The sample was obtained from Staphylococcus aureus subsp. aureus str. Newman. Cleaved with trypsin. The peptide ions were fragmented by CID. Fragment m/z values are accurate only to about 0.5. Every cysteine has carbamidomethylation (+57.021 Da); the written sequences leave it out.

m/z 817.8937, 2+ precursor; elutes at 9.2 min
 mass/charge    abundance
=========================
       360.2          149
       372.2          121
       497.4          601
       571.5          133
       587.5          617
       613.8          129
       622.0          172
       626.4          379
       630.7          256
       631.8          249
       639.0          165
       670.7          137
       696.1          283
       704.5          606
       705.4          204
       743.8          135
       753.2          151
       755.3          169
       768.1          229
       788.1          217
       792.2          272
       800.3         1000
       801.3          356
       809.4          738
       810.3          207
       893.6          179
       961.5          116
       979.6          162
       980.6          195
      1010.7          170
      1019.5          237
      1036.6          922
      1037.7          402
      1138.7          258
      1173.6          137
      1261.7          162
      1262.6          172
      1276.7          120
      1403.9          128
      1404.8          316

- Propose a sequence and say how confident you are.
  1. LNFSHGSHEEHKGR (99%)

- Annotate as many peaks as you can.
  360.2 → y3
372.2 → b7^2+
497.4 → y4
571.5 → a5
587.5 → y10^2+
622.0 → y11-18^2+
626.4 → y5
704.5 → y12^2+
755.3 → y6
809.4 → prec-18^2+
961.5 → y8-18
979.6 → y8
1019.5 → y9-17
1036.6 → y9
1037.7 → y9 isotope
1138.7 → b10
1173.6 → y10
1403.9 → b12